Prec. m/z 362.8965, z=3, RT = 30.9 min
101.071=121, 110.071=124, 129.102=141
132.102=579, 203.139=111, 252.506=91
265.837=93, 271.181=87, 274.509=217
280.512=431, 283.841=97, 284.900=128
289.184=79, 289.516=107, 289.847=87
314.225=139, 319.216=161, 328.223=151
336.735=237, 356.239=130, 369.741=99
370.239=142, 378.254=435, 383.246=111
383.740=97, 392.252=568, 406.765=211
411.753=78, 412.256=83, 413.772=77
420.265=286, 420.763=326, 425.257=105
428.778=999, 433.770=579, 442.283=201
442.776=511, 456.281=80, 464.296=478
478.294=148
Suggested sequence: RRKITQTAL (confident, 99%)
Formula: C46H87N17O13; Theoretical neutral mass: 1085.6669 Da; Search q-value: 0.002; Protein's organism: Homo sapiens; Measured neutral mass: 1085.668 Da; Residues whose order the peaks leave open: R1-T5
Marked peaks:
132.102 y1 +L
203.139 y2 +A
328.223 b5^2+
392.252 b6^2+ +Q
442.776 b7^2+ +T
478.294 b8^2+ +A
319.216 b5-18^2+
383.246 b6-18^2+
383.740 b6-17^2+
433.770 b7-18^2+
101.071 Imm-Q

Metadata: Sample source (organism): Homo sapiens. Sample conditions: material: peripheral blood mononuclear cells; clinical group: acute myeloid leukemia; extract: HLA-bound peptides (immunoprecipitation). The peptides were measured without protease digestion. Frag. method: HCD.